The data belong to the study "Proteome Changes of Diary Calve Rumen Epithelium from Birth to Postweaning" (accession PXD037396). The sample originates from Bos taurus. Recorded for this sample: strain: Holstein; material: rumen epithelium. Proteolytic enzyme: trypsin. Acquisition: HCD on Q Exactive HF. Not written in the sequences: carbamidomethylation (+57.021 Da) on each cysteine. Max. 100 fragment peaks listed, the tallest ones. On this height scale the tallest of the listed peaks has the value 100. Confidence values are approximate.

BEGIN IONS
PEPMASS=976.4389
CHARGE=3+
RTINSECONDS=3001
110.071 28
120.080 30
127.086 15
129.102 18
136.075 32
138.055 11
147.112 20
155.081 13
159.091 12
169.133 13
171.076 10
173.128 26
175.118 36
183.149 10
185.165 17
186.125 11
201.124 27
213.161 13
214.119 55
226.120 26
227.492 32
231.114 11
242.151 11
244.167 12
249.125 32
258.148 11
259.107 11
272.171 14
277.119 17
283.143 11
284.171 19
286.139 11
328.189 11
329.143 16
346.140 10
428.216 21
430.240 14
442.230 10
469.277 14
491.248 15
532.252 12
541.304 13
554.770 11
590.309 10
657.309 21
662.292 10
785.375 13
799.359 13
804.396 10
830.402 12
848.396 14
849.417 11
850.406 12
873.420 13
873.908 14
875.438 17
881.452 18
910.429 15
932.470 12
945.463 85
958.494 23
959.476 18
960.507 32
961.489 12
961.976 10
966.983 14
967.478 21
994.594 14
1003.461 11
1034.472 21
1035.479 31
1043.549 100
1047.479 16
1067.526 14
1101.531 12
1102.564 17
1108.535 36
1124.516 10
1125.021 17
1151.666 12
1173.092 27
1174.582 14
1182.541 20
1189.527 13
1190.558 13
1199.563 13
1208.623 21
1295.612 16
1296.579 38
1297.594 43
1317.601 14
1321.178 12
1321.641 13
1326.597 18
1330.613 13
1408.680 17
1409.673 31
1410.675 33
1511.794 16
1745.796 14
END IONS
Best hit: none found
Measured neutral mass: 2926.295 Da